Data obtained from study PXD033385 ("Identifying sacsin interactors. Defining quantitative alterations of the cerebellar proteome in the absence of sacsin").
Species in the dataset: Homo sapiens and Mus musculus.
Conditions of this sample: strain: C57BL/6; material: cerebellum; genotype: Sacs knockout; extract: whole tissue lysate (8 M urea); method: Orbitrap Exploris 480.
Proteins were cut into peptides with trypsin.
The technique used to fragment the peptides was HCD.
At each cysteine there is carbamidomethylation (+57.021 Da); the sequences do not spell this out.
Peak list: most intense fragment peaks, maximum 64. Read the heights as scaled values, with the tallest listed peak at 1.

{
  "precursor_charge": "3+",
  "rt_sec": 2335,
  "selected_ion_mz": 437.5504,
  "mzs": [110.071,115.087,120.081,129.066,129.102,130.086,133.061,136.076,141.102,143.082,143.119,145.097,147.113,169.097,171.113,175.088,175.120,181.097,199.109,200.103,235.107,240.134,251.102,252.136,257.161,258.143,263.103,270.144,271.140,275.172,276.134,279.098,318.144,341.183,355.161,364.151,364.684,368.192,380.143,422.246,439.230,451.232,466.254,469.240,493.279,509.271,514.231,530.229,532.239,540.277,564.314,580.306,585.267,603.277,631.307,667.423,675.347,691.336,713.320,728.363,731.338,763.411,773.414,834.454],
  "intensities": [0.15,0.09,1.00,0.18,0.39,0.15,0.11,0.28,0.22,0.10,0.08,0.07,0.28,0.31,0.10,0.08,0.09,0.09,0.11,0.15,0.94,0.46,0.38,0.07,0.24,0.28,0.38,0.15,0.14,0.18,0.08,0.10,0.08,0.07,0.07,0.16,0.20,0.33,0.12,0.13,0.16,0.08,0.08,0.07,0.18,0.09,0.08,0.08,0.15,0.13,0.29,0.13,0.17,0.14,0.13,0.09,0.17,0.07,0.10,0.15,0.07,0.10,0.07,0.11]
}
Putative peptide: DFTP(ox)AAQAAFQK
Conf.: possible, 55%
Lower-ranked matches: nothing close
What each peak is:
147.11,y1
275.17,y2
493.28,y4
564.31,y5
763.41,y7
834.45,y8
263.10,b2
364.15,b3
129.10,y1-H2O
130.09,y1-NH3
257.16,y2-H2O
258.14,y2-NH3
675.35,y6-NH3
530.23,b5-H2O
235.11,a2
271.14,int. AAQ
120.08,Imm-F